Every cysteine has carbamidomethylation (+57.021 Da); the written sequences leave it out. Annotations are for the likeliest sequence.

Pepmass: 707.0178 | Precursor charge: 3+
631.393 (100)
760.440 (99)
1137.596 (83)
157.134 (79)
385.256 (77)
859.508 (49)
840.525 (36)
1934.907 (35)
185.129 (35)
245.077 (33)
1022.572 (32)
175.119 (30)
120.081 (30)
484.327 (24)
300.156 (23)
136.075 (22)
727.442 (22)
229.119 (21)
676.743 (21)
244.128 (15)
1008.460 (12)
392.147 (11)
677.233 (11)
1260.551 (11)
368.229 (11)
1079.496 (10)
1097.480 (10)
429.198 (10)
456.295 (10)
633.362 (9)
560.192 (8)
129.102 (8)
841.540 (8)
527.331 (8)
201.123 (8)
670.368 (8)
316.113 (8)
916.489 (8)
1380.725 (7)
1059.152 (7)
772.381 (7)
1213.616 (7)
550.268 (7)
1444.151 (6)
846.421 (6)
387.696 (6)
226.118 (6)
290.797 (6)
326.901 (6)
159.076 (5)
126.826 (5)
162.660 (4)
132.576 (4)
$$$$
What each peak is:
ion	m/z
imm F	120.081
imm Y	136.075
a2	157.134
y1	175.119
b2	185.129
LD-CO internal	201.123
LD internal	229.119
DK internal	244.128
DE internal	245.077
b3	300.156
y3-NH3	368.229
y3	385.256
DEF internal	392.147
b4	429.198
y4	484.327
y5	631.393
y6	760.440
y12++	772.381
y7	859.508
y8	1022.572
b9	1097.480
y9	1137.596
b10	1260.551
y11	1380.725
y15	1934.907
Plausible peptides: {"ALDEFYDKN[Deamidated]YVEFVPLR": 0.99}
Modifications: deamidation on N9
Calculated monoisotopic mass: 2118.0310 Da
Explained intensity: 77%
Source protein: H(+)-transporting two-sector ATPase (LOC113496116, A0A7E5VRS4)
Order not shown by the fragments: A1-L2, D7-K8, P15-L16

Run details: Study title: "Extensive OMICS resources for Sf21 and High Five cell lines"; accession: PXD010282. Species in the dataset: Spodoptera frugiperda and Trichoplusia ni. Sample conditions: strain: High Five; material: cells; extract: tryptic peptides, high pH reversed-phase prefractionated; method: MaxQuant Andromeda peak list, HCD FTMS. The protein sample was treated with trypsin for digestion. Processing: isotope clusters collapsed and converted to charge 1; other peaks left as measured.